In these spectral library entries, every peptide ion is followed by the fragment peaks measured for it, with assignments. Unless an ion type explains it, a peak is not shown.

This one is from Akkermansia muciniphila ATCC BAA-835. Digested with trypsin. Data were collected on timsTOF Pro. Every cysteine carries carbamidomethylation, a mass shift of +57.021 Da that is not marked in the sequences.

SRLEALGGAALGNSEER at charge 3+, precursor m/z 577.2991
691.299 / 100% <y(6)>
804.380 / 26% <y(7)>
855.466 / 26% <b(9)>
926.501 / 22% <b(10)>
634.279 / 19% <y(5)>
557.303 / 17% <b(5)>
827.469 / 14% <a(9)>
875.415 / 13% <y(8)>
674.271 / 11% <y(6)-17>
898.511 / 10% <a(10)>
784.432 / 10% <b(8)>
727.409 / 8% <b(7)>
670.387 / 7% <b(6)>
520.233 / 5% <y(4)>
372.187 / 4% <LGNS internal>
428.237 / 3% <b(9)^2+>
364.208 / 2% <b(7)^2+>
642.392 / 2% <a(6)>
858.397 / 2% <y(8)-17>
617.251 / 2% <y(5)-17>
540.293 / 2% <b(12)-17^2+>
521.752 / 2% <y(11)-18^2+>
709.401 / 2% <b(7)-18>
503.205 / 2% <y(4)-17>
539.289 / 1% <b(5)-18>
511.293 / 1% <b(11)-18^2+>
786.373 / 1% <y(7)-18>
1060.499 / 1% <y(11)>
Estimated probability: 99%